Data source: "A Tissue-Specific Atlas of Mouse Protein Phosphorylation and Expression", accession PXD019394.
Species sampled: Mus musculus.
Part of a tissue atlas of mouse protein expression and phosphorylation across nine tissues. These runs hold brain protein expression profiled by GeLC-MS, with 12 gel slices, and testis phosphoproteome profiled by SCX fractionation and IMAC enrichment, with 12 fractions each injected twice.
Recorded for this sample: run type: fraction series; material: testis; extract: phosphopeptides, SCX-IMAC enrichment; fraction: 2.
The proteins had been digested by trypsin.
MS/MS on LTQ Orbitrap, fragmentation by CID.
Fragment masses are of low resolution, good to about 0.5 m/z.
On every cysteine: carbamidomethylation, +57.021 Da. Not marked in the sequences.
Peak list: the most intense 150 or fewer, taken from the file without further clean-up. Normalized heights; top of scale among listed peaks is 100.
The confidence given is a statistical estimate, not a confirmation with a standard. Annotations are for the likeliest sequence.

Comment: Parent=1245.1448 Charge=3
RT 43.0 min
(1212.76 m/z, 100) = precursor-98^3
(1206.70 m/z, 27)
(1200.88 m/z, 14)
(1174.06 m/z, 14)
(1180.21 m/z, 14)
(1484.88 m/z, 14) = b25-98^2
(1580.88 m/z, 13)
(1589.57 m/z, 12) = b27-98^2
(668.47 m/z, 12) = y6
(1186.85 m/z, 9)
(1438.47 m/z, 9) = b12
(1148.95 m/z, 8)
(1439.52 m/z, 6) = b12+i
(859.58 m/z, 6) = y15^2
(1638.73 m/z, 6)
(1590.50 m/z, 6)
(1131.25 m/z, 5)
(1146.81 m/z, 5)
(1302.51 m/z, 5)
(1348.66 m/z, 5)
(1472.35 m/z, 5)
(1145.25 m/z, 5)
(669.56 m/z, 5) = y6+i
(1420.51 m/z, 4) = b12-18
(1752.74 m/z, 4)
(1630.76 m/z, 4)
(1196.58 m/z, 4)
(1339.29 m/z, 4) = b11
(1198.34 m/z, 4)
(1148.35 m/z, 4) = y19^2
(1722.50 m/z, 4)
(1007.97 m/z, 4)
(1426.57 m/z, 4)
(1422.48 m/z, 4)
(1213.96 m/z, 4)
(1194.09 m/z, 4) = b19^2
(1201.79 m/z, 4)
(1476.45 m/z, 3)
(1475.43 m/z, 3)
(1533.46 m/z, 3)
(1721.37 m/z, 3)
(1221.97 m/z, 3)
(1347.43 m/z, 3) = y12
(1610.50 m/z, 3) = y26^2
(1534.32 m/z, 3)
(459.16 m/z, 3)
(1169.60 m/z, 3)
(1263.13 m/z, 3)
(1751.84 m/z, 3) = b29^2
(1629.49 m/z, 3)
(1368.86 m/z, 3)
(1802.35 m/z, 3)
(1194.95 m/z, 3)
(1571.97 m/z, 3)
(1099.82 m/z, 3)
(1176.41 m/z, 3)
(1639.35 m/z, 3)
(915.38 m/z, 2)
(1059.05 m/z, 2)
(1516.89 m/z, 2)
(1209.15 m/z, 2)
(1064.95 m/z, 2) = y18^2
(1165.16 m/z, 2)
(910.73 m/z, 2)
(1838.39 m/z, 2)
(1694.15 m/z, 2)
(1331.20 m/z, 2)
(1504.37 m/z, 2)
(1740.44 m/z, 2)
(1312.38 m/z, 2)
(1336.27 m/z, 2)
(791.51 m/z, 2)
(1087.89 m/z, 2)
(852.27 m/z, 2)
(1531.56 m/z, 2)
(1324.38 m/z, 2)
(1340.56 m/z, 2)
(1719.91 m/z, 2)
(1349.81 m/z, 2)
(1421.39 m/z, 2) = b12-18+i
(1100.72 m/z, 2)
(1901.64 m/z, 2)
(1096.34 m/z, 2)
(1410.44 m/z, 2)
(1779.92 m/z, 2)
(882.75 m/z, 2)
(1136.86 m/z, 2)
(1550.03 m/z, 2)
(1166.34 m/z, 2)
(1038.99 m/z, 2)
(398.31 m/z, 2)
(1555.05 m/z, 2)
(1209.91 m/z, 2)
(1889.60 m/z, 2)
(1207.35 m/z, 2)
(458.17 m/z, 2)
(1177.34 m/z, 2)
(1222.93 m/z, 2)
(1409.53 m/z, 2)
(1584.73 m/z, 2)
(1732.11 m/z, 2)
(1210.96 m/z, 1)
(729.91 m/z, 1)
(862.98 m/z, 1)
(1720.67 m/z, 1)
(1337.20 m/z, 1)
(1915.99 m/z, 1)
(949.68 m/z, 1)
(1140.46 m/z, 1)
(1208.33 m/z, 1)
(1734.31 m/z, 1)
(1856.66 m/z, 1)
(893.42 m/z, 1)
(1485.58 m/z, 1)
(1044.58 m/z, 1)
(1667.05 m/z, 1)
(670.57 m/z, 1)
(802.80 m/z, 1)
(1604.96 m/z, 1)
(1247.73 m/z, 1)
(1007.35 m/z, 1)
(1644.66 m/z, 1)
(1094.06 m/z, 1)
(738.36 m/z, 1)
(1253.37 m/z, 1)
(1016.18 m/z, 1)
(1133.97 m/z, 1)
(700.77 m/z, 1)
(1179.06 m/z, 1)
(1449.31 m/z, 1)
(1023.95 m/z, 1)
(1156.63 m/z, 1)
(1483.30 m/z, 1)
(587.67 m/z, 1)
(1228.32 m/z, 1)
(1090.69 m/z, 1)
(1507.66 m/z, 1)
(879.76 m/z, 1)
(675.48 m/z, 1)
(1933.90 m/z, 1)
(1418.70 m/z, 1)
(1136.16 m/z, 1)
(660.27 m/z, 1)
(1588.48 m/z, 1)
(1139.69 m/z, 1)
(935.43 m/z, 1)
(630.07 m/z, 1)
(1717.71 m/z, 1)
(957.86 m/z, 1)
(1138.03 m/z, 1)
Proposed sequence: EAALEDRES(ph)EEVS(ph)DS(ph)ELEQTDSCTDPLPEGR
Estimated confidence: tentative, 40%
Alternative assignments: EAALEDRES(ph)EEVSDSELEQTDS(ph)CT(ph)DPLPEGR [doubtful, 25%]; EAALEDRES(ph)EEVSDSELEQT(ph)DS(ph)CTDPLPEGR [doubtful, 10%]; EAALEDRES(ph)EEVSDSELEQT(ph)DSCT(ph)DPLPEGR [doubtful, 5%]